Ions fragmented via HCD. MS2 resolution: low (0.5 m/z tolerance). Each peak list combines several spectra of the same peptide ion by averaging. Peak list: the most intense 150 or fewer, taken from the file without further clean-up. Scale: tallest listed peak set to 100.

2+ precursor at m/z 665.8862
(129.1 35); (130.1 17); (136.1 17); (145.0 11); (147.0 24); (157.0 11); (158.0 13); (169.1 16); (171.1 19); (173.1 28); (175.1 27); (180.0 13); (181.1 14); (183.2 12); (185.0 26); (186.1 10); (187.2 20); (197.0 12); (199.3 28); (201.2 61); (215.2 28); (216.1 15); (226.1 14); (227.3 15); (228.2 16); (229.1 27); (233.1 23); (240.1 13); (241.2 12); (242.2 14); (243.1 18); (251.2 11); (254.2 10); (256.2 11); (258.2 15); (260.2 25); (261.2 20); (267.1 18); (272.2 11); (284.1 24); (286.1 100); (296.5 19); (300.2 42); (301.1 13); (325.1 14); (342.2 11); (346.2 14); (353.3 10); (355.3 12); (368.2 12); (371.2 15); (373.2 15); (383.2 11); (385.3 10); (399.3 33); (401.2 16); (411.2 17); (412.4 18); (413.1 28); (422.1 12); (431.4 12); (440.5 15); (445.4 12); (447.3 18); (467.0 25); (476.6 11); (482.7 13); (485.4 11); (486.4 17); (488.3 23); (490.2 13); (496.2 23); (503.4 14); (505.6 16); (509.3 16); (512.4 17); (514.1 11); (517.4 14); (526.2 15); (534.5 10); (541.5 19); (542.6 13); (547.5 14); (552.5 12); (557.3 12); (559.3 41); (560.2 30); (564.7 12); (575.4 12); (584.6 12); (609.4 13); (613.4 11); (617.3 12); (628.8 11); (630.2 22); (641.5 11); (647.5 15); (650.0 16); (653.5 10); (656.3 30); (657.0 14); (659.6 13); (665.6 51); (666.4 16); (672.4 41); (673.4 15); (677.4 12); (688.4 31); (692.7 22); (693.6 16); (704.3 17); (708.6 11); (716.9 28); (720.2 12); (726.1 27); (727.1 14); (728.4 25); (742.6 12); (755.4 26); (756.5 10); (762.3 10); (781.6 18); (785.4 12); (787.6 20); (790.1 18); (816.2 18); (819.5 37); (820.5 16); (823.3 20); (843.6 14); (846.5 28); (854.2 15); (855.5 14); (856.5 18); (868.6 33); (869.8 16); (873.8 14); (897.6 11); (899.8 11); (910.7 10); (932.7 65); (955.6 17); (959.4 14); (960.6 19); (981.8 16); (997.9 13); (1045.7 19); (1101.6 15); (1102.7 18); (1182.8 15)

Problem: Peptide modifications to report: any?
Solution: Yes. On the peptide: oxidation on M6.

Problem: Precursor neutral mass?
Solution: 1329.758 Da, i.e. (m/z − 1.00728) × 2.

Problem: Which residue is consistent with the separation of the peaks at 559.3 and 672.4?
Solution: Peak-to-peak difference 113.1; matches leucine or isoleucine (L/I), residue mass 113.1.

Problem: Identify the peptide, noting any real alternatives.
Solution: DGLIIM(+15.99)IADLLK
Probability: 99%
Runners-up: none

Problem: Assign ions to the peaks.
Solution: 129.1 -> y1-H2O; 145.0 -> a2; 173.1 -> b2; 242.2 -> y2-H2O; 258.2 -> a3; 260.2 -> y2; 286.1 -> b3; 355.3 -> y3-H2O; 371.2 -> a4; 373.2 -> y3; 399.3 -> b4; 488.3 -> y4; 559.3 -> y5; 657.0 -> precursor-H2O 2+; 672.4 -> y6; 673.4 -> y6 iso1; 819.5 -> y7; 820.5 -> y7 iso1; 932.7 -> y8; 1045.7 -> y9

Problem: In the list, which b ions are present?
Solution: b2, b3 and b4.